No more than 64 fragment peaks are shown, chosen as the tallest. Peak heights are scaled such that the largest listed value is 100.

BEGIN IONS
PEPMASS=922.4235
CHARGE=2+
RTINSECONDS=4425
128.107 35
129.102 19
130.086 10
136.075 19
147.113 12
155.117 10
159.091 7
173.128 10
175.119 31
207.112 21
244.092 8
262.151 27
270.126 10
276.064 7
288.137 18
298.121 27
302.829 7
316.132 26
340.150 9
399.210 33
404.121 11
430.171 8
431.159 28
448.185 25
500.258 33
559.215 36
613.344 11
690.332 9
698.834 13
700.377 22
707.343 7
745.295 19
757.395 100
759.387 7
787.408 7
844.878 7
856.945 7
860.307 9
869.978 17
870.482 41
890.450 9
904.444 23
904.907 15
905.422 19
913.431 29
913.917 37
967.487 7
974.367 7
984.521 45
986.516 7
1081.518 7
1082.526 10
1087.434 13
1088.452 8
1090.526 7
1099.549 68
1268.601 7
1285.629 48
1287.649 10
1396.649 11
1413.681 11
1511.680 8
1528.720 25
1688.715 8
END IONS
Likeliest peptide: [+42.0106]-IC[+57.0215]DQWDNLGSLTHSR
Reliability: 90%
Modifications: acetylation on the N-terminus and carbamidomethylation on C2; Chemical formula: C77H118N24O27S; Calculated monoisotopic mass: 1842.8319 Da; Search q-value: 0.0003; Neutral mass: 1842.832 Da
Peak labels: a1 = 128.11; imm. W = 159.09; y1 = 175.12; internal-DQ = 244.09; y2 = 262.15; internal-C[+57.0215]D = 276.06; a2 = 288.14; b2-H2O = 298.12; b2 = 316.13; y3 = 399.21; internal-C[+57.0215]DQ = 404.12; internal-DQW = 430.17; b3 = 431.16; y4 = 500.26; b4 = 559.22; y5 = 613.34; y12-NH3 2+ = 698.83; y6 = 700.38; y12 2+ = 707.34; b5 = 745.30; y7 = 757.40; y14 2+ = 844.88; y8 = 870.48; p-NH3 2+ = 913.92; y9-NH3 = 967.49; b7 = 974.37; y9 = 984.52; y10-NH3 = 1082.53; y10 = 1099.55; y11-NH3 = 1268.60; y11 = 1285.63; y12-NH3 = 1396.65; y12 = 1413.68; y13-NH3 = 1511.68; y13 = 1528.72

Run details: The sample was prepared from Mus musculus. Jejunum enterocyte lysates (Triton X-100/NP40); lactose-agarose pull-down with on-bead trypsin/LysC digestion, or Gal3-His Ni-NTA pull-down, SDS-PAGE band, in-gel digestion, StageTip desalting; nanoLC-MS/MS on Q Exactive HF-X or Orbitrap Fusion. Sample details: strain: C57BL/6; material: jejunum enterocytes. The digest was prepared with trypsin. The fragments were produced by HCD.